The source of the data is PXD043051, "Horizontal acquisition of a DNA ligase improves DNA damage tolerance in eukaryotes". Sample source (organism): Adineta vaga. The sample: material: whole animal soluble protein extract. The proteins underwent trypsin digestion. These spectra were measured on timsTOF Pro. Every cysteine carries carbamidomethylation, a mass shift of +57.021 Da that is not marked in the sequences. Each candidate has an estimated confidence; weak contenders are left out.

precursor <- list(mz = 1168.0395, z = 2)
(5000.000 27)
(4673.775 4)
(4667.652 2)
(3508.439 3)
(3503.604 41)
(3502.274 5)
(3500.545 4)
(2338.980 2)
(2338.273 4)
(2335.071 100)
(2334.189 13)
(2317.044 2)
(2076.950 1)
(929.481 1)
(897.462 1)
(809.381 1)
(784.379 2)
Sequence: AWLFHEIGQCHFGLGDYER [60%]
Measured neutral mass: 2334.064 Da
Identified fragments: 809.381: y7, 784.379: b6, 897.462: b7, 2335.071: p